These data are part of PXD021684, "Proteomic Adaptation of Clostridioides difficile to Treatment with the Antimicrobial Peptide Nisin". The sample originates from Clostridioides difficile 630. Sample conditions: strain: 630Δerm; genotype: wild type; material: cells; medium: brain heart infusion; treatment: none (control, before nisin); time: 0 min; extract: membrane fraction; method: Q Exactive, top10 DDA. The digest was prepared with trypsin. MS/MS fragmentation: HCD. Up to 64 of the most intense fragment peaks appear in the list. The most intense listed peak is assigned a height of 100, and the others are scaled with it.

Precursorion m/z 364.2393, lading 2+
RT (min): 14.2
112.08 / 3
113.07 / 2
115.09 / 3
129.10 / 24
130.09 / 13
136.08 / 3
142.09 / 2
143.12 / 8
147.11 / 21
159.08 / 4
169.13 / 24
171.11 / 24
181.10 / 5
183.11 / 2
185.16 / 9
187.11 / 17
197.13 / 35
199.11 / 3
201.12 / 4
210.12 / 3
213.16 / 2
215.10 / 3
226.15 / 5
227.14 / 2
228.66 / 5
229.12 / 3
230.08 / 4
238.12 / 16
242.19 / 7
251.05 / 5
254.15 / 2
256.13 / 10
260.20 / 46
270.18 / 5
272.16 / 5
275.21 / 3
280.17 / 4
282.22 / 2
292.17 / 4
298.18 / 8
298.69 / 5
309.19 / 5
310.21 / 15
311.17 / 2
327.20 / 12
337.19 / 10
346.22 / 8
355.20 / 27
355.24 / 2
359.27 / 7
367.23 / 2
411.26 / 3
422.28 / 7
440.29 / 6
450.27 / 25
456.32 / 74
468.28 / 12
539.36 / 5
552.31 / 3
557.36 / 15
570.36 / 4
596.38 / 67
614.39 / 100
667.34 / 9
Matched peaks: 147.11 -> y1, 260.20 -> y2, 359.27 -> y3, 456.32 -> y4, 228.66 -> y4^2+, 557.36 -> y5, 614.39 -> y6, 171.11 -> b2, 272.16 -> b3, 468.28 -> b5, 129.10 -> y1-H2O, 130.09 -> y1-NH3, 242.19 -> y2-H2O, 539.36 -> y5-H2O, 270.18 -> y5-H2O^2+, 596.38 -> y6-H2O, 298.69 -> y6-H2O^2+, 254.15 -> b3-H2O, 450.27 -> b5-H2O, 143.12 -> a2, 440.29 -> a5, 355.24 -> parent-H2O^2+, 159.08 -> int GT, 169.13 -> int PV-CO, 181.10 -> int TP-H2O, 185.16 -> int VI-CO, 197.13 -> int PV, 199.11 -> int TP, 213.16 -> int VI, 238.12 -> int GTP-H2O, 256.13 -> int GTP, 280.17 -> int TPV-H2O, 298.18 -> int TPV, 310.21 -> int PVI, 355.20 -> int GTPV, 411.26 -> int TPVI
Best match: IGTPVIK
P(correct): 0.99
Close rivals: none found
Share of listed intensity explained: 83%
From protein: PTS system, beta-glucoside-specific IIABC component, bglF5 (bglF5, Q184X5)
Location: 604-610
Residues whose order the peaks leave open: none